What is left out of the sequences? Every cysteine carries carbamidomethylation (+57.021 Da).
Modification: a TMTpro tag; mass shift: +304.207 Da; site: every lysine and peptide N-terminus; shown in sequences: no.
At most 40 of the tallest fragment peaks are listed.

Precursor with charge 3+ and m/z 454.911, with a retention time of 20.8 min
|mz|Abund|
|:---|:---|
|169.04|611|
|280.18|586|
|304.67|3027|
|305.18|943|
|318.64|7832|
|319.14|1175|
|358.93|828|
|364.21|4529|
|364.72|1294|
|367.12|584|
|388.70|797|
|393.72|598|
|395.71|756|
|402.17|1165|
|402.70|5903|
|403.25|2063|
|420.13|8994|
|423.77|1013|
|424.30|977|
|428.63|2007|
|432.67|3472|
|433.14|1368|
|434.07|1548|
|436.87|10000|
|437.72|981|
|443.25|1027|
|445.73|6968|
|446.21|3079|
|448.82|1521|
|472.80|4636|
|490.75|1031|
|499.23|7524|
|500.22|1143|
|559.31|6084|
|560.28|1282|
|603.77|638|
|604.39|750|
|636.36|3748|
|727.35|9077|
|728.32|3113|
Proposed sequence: GHHPAPEGTR (very likely)
Modified residues: only the fixed ones
Molecular formula: C52[13C]7H92N18[15N]2O17
Explained intensity: 49%
Bonds covered: 4 of 9
Protein match: Putative reductase (KY5_2208, A0A291Q6T4)
Species: Streptomyces formicae
Neutral mass: 1361.711 Da
Fragment annotation:
280.18,y5^2
318.64,b3^2
364.21,y7^2
367.12,b4^2
393.72,b5-18^2
402.70,b5^2
423.77,y8-18^2
432.67,y8^2
499.23,b2
500.22,b2+i
559.31,y5
560.28,y5+i
636.36,b3
727.35,y7
728.32,y7+i

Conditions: Organism of origin: Streptomyces formicae. The sample: material: whole-cell biomass; medium: SFM agar; time: 5 days growth. The protein sample was treated with trypsin for digestion. The instrument was Orbitrap Eclipse, and the fragmentation method was CID. The fragment scans are low resolution (about ±0.5 m/z).